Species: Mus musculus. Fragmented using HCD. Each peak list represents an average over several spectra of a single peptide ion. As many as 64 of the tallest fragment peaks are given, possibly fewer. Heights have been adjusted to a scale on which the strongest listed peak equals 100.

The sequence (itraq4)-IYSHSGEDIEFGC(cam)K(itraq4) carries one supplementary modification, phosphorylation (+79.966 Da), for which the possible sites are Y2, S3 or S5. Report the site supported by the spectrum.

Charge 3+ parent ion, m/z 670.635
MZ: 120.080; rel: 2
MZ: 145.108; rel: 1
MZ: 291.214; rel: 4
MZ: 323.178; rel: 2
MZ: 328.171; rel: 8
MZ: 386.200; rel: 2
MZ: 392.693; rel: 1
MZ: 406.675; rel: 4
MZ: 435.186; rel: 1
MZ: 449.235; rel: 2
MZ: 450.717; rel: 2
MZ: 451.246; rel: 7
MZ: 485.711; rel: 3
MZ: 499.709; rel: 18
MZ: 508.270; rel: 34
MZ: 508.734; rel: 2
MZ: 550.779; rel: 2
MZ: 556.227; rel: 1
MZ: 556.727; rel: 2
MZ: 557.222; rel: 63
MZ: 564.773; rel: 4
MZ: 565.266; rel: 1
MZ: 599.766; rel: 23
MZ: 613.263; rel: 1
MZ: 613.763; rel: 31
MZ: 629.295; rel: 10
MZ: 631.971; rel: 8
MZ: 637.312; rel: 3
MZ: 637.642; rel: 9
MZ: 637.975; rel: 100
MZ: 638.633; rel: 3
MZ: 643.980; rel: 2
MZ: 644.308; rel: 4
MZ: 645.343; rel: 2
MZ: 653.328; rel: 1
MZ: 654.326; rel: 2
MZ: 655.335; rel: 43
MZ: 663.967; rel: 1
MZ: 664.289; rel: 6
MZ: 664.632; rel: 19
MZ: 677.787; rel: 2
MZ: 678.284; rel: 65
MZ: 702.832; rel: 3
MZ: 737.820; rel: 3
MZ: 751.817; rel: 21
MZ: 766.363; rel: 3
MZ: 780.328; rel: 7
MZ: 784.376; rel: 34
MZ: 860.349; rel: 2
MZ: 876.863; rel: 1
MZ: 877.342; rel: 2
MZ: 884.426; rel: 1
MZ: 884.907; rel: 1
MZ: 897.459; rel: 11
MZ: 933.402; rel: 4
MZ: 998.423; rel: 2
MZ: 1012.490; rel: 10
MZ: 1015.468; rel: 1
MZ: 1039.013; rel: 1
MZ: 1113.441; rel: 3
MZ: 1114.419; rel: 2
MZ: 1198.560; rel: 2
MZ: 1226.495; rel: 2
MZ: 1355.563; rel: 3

On the basis of b4^2 at 323.178 and b4 at 645.343, the site that fits is S5, not S3. When tested against b4^2 at 323.178 and b4 at 645.343, the placement at S5 holds and the placement at Y2 does not. The modified residue is S5: (itraq4)-IYSHS(ph)GEDIEFGC(cam)K(itraq4).

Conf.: good
Peaks accounted for: y1 at 291.214, y2 at 451.246, y4 at 655.335, y4^2 at 328.171, y5 at 784.376, y5^2 at 392.693, y6 at 897.459, y6^2 at 449.235, y7 at 1012.490, y9 at 1198.560, y13^2 at 876.863, b4 at 645.343, b4^2 at 323.178, b5^2 at 406.675, b6^2 at 435.186, b7 at 998.423, b7^2 at 499.709, b8 at 1113.441, b8^2 at 557.222, b9^2 at 613.763, b10 at 1355.563, b10^2 at 678.284, b11^2 at 751.817, b12^2 at 780.328, b13^2 at 860.349, y5-H2O at 766.363, b6-H3PO4^2 at 386.200, b7-H3PO4^2 at 450.717, b8-H3PO4 at 1015.468, b9-H3PO4^2 at 564.773, b10-H3PO4^2 at 629.295, b11-H3PO4^2 at 702.832, precursor-H3PO4^3 at 637.975, precursor-H2O^3 at 664.632, imm. F at 120.080, tag ion at 145.108, b9-H3PO4^2 M+1 at 565.266